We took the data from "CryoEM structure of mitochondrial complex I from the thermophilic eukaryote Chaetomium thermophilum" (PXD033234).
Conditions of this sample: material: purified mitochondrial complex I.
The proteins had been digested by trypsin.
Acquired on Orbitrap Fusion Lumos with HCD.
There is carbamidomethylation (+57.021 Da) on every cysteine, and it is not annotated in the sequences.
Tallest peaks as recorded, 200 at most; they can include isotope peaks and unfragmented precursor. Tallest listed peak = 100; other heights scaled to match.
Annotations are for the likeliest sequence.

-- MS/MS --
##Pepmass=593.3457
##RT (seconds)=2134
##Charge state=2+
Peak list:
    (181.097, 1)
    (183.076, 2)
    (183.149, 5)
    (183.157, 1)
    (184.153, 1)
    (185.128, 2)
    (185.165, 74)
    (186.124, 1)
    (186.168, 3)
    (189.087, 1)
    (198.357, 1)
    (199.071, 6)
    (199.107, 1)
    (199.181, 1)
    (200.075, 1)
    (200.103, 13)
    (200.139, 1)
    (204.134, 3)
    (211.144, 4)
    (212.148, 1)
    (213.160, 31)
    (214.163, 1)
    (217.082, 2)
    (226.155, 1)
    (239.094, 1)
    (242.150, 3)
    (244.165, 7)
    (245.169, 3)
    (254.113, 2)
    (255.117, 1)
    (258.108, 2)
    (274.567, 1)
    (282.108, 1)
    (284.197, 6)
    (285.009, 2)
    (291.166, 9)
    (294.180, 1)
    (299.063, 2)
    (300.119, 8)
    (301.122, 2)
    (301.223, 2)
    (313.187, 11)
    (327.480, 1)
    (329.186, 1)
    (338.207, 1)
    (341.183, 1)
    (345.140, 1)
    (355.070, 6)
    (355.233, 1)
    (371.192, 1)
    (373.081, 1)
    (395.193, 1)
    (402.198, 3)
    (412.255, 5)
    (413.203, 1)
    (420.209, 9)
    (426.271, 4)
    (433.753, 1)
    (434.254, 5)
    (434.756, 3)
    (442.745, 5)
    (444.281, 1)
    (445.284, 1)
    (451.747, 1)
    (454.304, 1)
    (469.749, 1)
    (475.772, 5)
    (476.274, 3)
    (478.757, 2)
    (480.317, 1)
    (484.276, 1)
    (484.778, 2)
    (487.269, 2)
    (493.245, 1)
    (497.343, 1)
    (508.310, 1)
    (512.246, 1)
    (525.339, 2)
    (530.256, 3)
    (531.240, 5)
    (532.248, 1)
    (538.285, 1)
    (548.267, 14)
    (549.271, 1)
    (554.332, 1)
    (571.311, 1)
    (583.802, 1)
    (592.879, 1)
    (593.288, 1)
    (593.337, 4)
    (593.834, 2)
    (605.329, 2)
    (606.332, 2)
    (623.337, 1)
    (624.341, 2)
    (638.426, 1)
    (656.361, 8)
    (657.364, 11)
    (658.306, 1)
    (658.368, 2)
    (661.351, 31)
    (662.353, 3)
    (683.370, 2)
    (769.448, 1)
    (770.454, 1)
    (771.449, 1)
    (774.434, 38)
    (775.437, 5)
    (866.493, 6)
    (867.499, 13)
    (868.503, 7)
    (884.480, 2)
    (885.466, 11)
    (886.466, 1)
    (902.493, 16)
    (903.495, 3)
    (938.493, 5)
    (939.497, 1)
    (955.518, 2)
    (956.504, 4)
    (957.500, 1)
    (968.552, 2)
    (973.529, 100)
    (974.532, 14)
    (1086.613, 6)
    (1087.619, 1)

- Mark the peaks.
  973.529 = y9, 185.165 = a2, 774.434 = y7, 213.160 = b2, 661.351 = y6, 902.493 = y8, 974.532 = y9 isotope, 548.267 = y5, 200.103 = internal-AQ, 313.187 = internal-IAQ, 885.466 = y8-NH3, 420.209 = y4, 291.166 = y3, 1086.613 = y10, 284.197 = b3, 199.071 = internal-ES-H2O, 775.437 = y7 isotope, 531.240 = y5-NH3, 412.255 = b4, 442.745 = y8-H2O++, 426.271 = internal-IAQL, 956.504 = y9-NH3, 402.198 = y4-H2O, 204.134 = y2, 662.353 = y6 isotope, 903.495 = y8 isotope, 186.168 = a2 isotope, 530.256 = y5-H2O, 242.150 = internal-QL, 955.518 = y9-H2O, 525.339 = b5, 884.480 = y8-H2O, 487.269 = y9++, 217.082 = internal-ES, 258.108 = internal-QE, 478.757 = y9-NH3++, 185.128 = internal-IA, 886.466 = y8-NH3 isotope, 355.233 = internal-QLL, 214.163 = b2 isotope, 189.087 = internal-ES-CO, 371.192 = internal-LQE, 200.075 = internal-ES-H2O isotope, 497.343 = a5, 484.276 = internal-LLQE, 549.271 = y5 isotope, 186.124 = y2-H2O, 508.310 = b5-NH3, 957.500 = y9-NH3 isotope, 1087.619 = y10 isotope, 532.248 = y5-NH3 isotope, 345.140 = internal-QES, 638.426 = b6, 451.747 = y8++

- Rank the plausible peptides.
  VIAQLLQESGK 99%

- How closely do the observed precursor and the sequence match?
  The deviation from the calculated m/z of 593.3455 is +0.3 ppm.

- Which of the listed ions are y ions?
  y2, y3, y4, y5, y6, y7, y8, y9 and y10.